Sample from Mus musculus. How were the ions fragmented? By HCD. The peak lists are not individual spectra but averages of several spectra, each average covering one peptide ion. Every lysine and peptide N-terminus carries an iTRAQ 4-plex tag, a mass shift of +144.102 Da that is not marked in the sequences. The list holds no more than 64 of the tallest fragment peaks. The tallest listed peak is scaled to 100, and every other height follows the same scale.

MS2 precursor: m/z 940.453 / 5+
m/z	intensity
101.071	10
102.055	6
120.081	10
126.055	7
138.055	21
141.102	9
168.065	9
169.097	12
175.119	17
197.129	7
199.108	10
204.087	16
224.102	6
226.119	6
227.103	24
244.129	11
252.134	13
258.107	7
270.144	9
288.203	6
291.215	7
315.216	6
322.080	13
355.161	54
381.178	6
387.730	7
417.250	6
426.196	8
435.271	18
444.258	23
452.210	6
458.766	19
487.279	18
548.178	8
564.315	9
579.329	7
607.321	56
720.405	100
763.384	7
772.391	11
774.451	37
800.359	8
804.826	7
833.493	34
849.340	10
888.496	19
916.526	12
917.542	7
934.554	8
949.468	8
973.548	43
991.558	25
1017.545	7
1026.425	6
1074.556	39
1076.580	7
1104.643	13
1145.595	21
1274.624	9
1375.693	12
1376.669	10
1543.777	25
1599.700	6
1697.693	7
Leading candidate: AVEYLLTGIPGS(ph)PEPEHGSVQESQAPEQPATEAGENPLEFLR (0.70); alternatively AVEYLLTGIPGSPEPEHGS(ph)VQESQAPEQPATEAGENPLEFLR (0.15); alternatively AVEYLLTGIPGSPEPEHGSVQES(ph)QAPEQPATEAGENPLEFLR (0.15)
The peaks do not settle the modification site.
Assignments under the best match:
ion	m/z
b(5)	720.405
b(4)	607.321
internal PEQ	355.161
b(8)-H2O	973.548
y(9)	1074.556
y(6)	774.451
b(6)	833.493
y(14)	1543.777
b(8)	991.558
internal PE	227.103
b(3)	444.258
y(10)	1145.595
y(7)	888.496
y(3)	435.271
y(1)	175.119
internal PGS(ph)	322.080
b(9)	1104.643
internal PAT-H2O	252.134
b(7)-H2O	916.526
internal AP	169.097
y(12)	1375.693
internal GSV	244.129
y(14)^2	772.391
imm. Q	101.071
internal PE-CO	199.108
imm. F	120.081
y(4)	564.315
internal AP-CO	141.102
internal PAT	270.144
internal PGS(ph)PE	548.178
y(17)^2	949.468
internal QAPE	426.196
internal QE	258.107
y(14)-H2O^2	763.384
b(7)-H2O isotope	917.542
a(4)	579.329
y(8)	1017.545
y(6)^2	387.730
imm. E	102.055
y(2)	288.203
b(2)	315.216
internal QP	226.119
internal PEQP	452.210